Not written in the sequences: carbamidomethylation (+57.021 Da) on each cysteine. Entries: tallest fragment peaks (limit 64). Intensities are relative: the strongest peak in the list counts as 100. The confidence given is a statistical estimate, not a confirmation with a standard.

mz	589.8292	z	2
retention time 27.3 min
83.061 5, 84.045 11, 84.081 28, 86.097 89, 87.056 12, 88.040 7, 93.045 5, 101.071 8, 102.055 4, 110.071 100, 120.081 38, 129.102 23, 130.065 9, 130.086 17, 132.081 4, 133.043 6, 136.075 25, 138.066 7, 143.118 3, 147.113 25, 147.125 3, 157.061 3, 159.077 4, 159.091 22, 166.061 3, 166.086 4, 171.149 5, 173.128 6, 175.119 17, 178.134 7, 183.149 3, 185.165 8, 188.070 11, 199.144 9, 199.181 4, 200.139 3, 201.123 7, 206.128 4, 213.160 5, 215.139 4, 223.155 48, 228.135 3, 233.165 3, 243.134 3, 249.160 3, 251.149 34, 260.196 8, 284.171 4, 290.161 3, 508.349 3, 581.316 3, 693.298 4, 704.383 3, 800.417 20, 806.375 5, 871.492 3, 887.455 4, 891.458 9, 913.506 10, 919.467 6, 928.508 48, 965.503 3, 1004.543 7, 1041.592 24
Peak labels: K-NH3 immonium = 84.081, L/I immonium = 86.097, H immonium = 110.071, y1-H2O = 129.102, y1-NH3 = 130.086, Y immonium = 136.075, y1 = 147.113, a2 = 223.155, b2 = 251.149, y2 = 260.196, b3-H2O = 290.161, precursor-NH3(2+) = 581.316, b6 = 693.298, b7 = 806.375, y7 = 871.492, b8 = 919.467, y8 = 928.508, y9 = 1041.592
Putative peptide: HLGAYELLLK with a sodium ion in place of a proton (+21.982 Da) (unlocalised)
Chance of being right: 0.90
Could also be: nothing close
Protein's organism: Bos taurus

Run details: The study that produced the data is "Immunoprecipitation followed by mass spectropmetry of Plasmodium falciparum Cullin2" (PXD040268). Sample source (organism): Plasmodium falciparum 3D7. Experimental condition: material: asexual blood-stage parasites (saponin-isolated); genotype: PfCullin-2-cDDHA knock-in (HA-tagged); treatment: bait PfCullin-2-HA; extract: anti-HA immunoprecipitate. Digestion: trypsin. Acquisition: HCD on Q Exactive HF.